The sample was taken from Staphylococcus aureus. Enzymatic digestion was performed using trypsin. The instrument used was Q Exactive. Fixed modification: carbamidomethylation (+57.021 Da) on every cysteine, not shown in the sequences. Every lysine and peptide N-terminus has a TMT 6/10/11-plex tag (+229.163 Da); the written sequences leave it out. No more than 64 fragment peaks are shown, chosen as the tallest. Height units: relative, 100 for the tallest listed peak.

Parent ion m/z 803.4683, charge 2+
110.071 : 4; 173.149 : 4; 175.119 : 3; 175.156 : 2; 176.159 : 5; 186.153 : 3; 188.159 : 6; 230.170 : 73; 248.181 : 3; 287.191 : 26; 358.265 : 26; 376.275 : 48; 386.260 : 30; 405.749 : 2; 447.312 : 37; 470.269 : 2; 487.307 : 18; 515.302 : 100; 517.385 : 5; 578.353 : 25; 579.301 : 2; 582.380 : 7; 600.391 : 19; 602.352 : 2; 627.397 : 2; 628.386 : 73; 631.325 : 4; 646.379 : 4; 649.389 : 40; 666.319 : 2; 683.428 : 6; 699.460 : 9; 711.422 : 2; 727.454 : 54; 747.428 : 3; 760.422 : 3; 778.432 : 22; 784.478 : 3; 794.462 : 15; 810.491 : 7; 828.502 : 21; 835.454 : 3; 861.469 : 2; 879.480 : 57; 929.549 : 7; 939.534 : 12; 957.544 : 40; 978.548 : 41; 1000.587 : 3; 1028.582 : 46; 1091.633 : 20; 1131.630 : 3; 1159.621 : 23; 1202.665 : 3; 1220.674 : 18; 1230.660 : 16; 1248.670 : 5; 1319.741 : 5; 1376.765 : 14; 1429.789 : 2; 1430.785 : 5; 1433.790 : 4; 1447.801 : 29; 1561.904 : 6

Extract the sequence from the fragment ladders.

The uncharged mass of the precursor at m/z 803.4683 (2+) is 1604.922 Da.

y series, C-terminal end first, starting from the mass of water plus a proton (19.018):
y1 376.275: +357.257 = K(+229.16)
y2 447.312: +71.037 = A
y3 578.353: +131.041 = M
y4 649.389: +71.036 = A
y5 778.432: +129.043 = E
y6 879.480: +101.048 = T
y7 978.548: +99.068 = V
y8 1091.633: +113.085 = L/I
y9 1220.674: +129.041 = E
y10 1319.741: +99.067 = V
Last y ion to whole peptide (MH+): 286.19 = G with the terminal +229.16

Start at 1.007 (a proton) and follow the b series from the N-terminus:
b1 287.191: +286.184 = G with the terminal +229.16
b2 386.260: +99.069 = V
b3 515.302: +129.042 = E
b4 628.386: +113.084 = L/I
b5 727.454: +99.068 = V
b6 828.502: +101.048 = T
b7 957.544: +129.042 = E
b8 1028.582: +71.038 = A
b9 1159.621: +131.039 = M
b10 1230.660: +71.039 = A
Last b ion to MH+ minus water: 357.26 = K(+229.16)

With a calculated mass of 1604.921 Da, GVEIVTEAMAK is the matched peptide. The masses do not tell L from I, so that choice is not read from the ladders.

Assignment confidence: secure, 99%
Matched peaks: 230.170 = whole tag; 287.191 = b1; 358.265 = a2; 376.275 = y1; 386.260 = b2; 447.312 = y2; 487.307 = a3; 515.302 = b3; 578.353 = y3; 600.391 = a4; 628.386 = b4; 649.389 = y4; 699.460 = a5; 727.454 = b5; 760.422 = y5-18; 778.432 = y5; 794.462 = prec-18^2; 810.491 = b6-18; 828.502 = b6; 861.469 = y6-18; 879.480 = y6; 929.549 = a7; 939.534 = b7-18; 957.544 = b7; 978.548 = y7; 1000.587 = a8; 1028.582 = b8; 1091.633 = y8; 1131.630 = a9; 1159.621 = b9; 1202.665 = y9-18; 1220.674 = y9; 1230.660 = b10; 1319.741 = y10